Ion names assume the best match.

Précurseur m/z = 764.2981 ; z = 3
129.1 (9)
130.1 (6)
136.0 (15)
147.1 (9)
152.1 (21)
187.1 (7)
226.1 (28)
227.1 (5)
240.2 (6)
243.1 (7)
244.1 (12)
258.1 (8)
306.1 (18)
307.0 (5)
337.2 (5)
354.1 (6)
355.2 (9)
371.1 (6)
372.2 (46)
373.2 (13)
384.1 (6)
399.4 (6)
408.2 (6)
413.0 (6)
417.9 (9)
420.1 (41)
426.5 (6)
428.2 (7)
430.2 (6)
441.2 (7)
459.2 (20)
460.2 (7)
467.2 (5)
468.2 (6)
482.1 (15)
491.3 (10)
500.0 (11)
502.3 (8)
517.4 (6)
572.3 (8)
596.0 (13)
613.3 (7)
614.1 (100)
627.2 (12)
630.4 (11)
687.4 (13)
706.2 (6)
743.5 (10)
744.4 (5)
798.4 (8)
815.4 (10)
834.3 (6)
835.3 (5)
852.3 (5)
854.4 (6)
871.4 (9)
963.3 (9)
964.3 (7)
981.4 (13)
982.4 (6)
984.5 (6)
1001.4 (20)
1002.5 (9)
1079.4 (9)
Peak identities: y_1 +K at 147.1, y_3 +PQ at 372.2, y_4 +S at 459.2, y_5 +L at 572.3, y_6 +D at 687.4, y_7 +Q at 815.4, y_7^2 at 408.2, y_9 +GE at 1001.4, b_6 at 627.2, y_1-H2O at 129.1, y_2-NH3 at 258.1, y_3-H2O at 354.1, y_3-NH3 at 355.2, y_7-NH3 at 798.4, y_9-NH3 at 984.5, y_11-H2O^2 at 613.3, b_10-H3PO4 at 1079.4, y_3 isotope at 373.2, y_4 isotope at 460.2, y_9 isotope at 1002.5
Ranking:
1. SESHGES(ph)SS(ph)ELGEQDLSPQK - 25%
2. SESHGES(ph)S(ph)SELGEQDLSPQK - 25%
3. SESHGESS(ph)S(ph)ELGEQDLSPQK - 25%
Observed mass: 2289.872 Da

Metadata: Sample species: Mus musculus. Spectra from Orbitrap Fusion Lumos. Fragment masses are of low resolution, good to about 0.5 m/z.